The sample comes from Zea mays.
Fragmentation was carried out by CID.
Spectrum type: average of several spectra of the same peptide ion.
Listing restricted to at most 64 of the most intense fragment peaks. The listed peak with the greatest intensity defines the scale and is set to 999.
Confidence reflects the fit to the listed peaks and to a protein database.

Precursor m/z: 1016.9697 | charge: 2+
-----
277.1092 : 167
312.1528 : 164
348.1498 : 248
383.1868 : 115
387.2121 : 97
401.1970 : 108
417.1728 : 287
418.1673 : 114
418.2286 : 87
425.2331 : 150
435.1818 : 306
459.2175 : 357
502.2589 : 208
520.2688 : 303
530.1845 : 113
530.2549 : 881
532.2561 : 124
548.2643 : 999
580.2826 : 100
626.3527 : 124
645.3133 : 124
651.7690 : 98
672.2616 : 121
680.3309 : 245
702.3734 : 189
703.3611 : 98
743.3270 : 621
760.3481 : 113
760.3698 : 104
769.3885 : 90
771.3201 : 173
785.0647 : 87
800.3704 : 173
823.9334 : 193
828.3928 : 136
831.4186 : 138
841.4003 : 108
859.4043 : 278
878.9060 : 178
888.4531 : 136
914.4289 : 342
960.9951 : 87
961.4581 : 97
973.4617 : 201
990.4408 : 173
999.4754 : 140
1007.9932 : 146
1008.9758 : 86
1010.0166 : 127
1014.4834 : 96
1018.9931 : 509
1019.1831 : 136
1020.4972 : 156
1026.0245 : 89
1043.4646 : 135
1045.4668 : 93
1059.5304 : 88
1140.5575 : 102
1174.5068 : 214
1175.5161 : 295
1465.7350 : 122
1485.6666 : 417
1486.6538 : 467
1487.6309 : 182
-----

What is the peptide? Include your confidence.
1. FEASLPDVMESFNDLYR, probability 99%

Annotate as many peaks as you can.
277.1092 b2, 312.1528 PDV internal, 348.1498 b3, 401.1970 EASL internal, 417.1728 b4-18, 425.2331 LPDV internal, 435.1818 b4, 520.2688 a5, 530.2549 b5-18, 548.2643 b5, 645.3133 b6, 680.3309 y5, 743.3270 y12^2, 760.3481 b7, 831.4186 a8, 841.4003 b8-18, 859.4043 b8, 878.9060 y15^2, 914.4289 y7, 990.4408 b9, 1043.4646 y8, 1174.5068 y9, 1175.5161 y9 M+1, 1485.6666 y12, 1486.6538 y12 M+1

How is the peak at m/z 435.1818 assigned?
You are looking at b4 at m/z 435.1818, which corresponds to the first 4 residues (FEAS), charge 1+.